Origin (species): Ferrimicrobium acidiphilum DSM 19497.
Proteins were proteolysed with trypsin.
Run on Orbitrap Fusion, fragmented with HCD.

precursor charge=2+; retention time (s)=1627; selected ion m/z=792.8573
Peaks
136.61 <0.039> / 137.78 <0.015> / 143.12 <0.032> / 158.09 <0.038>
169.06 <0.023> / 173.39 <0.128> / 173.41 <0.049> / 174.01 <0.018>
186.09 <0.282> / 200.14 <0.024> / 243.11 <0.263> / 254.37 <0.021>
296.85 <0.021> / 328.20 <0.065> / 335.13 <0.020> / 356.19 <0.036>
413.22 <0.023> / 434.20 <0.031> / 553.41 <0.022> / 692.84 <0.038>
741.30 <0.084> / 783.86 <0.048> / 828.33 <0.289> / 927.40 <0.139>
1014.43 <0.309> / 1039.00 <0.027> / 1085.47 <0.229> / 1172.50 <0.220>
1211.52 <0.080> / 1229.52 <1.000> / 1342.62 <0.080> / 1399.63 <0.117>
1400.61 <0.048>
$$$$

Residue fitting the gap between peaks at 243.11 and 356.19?
Subtraction gives 113.08, which matches the residue mass of leucine or isoleucine (L/I) (113.08).

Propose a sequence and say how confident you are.
NAGIGSASVSC(cam)FSGDR (99%)

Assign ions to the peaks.
434.20: y4
741.30: y6
828.33: y7
927.40: y8
1014.43: y9
1085.47: y10
1172.50: y11
1229.52: y12
1342.62: y13
1399.63: y14
186.09: b2
243.11: b3
356.19: b4
413.22: b5
1211.52: y12-H2O
169.06: b2-NH3
158.09: a2
328.20: a4
783.86: parent-H2O++

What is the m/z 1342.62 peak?
m/z 1342.62 is y13: the last 13 residues (IGSASVSCFSGDR), charge 1+.

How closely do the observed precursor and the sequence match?
Taking 792.8572 as the calculated m/z, the error equals +0.1 ppm.

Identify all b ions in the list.
b2, b3, b4 and b5.